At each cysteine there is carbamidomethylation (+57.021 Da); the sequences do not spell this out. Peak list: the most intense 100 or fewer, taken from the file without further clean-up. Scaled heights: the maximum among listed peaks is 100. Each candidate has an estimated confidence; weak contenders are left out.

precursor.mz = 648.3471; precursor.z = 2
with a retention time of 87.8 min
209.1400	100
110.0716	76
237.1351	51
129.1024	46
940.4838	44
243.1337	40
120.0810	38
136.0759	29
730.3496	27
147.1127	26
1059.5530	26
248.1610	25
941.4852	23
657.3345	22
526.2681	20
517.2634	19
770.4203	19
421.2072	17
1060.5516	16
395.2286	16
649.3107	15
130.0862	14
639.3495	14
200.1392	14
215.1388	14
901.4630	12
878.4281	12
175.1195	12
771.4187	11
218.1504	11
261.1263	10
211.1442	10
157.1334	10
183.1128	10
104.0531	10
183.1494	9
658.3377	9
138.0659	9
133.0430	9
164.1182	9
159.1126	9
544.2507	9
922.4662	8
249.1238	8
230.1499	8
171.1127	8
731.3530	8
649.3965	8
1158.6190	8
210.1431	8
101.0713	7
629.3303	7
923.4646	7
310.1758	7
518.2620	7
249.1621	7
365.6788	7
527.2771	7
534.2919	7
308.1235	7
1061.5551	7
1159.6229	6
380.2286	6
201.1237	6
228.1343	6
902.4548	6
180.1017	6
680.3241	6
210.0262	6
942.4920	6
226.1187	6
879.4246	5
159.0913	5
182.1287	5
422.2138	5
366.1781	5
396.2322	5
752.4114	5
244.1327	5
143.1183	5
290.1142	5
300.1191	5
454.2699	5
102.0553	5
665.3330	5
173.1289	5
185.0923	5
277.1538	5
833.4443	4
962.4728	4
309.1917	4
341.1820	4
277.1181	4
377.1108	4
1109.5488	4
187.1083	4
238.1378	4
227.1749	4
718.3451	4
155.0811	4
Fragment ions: 104.0531 [immonium M], 110.0716 [immonium H], 120.0810 [immonium F], 129.1024 [y1-H2O], 130.0862 [y1-NH3], 136.0759 [immonium Y], 147.1127 [y1], 209.1400 [a2], 210.1431 [a2 13C], 227.1749 [int. II], 230.1499 [y2-H2O], 237.1351 [b2], 238.1378 [b2 13C], 248.1610 [y2], 249.1238 [int. FT], 249.1621 [y2 13C], 277.1538 [int. YI], 290.1142 [int. GSY-H2O], 308.1235 [int. GSY], 395.2286 [y3], 396.2322 [y3 13C], 421.2072 [int. GSYI], 422.2138 [int. GSYI 13C], 526.2681 [y4], 544.2507 [b5], 639.3495 [y5], 657.3345 [b6], 658.3377 [b6 13C], 752.4114 [b7-H2O], 770.4203 [b7], 771.4187 [b7 13C], 901.4630 [b8], 1059.5530 [y9], 1060.5516 [y9 13C], 1061.5551 [y9 13C2], 1158.6190 [y10], 1159.6229 [y10 13C]
Top hit: HVGSYIIMFTK
Probability correct: 99%
Chemical formula: C61H94N14O15S
Matched intensity: 55%
Cleavages seen: 8 of 10
Source protein: MAM and LDL-receptor class A domain-containing protein 2 (DPMN_011741, A0A9D4N149)
Residues: 952-962

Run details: Derived from Dreissena rostriformis bugensis. Conditions of this sample: material: digestive gland. Proteolysis: trypsin. These spectra were measured on Q Exactive HF-X.